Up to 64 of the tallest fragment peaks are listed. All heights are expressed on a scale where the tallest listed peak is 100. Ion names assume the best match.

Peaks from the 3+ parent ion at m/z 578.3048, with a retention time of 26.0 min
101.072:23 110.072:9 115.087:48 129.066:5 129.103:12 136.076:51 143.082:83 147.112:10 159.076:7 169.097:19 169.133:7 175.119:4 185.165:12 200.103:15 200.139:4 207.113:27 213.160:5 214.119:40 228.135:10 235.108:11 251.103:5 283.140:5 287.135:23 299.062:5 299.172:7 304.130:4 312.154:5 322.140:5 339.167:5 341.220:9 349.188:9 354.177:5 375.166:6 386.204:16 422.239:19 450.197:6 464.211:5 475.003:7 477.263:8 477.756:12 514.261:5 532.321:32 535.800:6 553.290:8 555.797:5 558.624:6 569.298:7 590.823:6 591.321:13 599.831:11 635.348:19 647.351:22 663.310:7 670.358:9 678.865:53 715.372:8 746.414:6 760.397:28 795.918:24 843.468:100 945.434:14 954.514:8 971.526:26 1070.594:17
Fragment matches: 843.468 y8, 143.082 b2, 678.865 y13^2+, 136.076 Y immonium, 115.087 a2, 214.119 b3, 532.321 y5, 760.397 y14^2+, 207.113 int AY-CO, 971.526 y9, 795.918 y15^2+, 101.072 Q immonium, 287.135 int SAQ, 647.351 y6, 635.348 y12^2+, 422.239 y8^2+, 1070.594 y10, 386.204 int SAQV, 200.103 int AQ, 591.321 y11-NH3^2+, 129.103 y1-H2O, 477.756 y9-NH3^2+, 599.831 y11^2+, 235.108 int AY, 228.135 int QV, 147.112 y1, 670.358 y13-NH3^2+, 477.263 y9-H2O^2+, 663.310 b7, 159.076 int SA, 299.172 int AQV, 590.823 y11-H2O^2+, 746.414 y7, 450.197 int YSAQ, 535.800 y10^2+, 251.103 int YS, 129.066 int GA, 464.211 b5, 322.140 int AYS, 312.154 int PVD, 200.139 int QV-CO, 304.130 int AYS-H2O
Peptide: AAAYSAQVQPVDGATRK [high]
Mods: none
Molecular formula: C74H121N23O25
Calculated mass: 1731.8904 Da
Bond coverage: 12 of 16
Order not shown by the fragments: G13-R16

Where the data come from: Origin (species): Homo sapiens. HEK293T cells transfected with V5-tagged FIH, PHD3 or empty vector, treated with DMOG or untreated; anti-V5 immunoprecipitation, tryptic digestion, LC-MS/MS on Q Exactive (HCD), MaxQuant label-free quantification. Experimental condition: strain: HEK293T; medium: DMEM with 10% fetal calf serum and 2 mM glutamine; method: Q Exactive, HCD, label-free. enzyme=trypsin. Fragmentation method: HCD.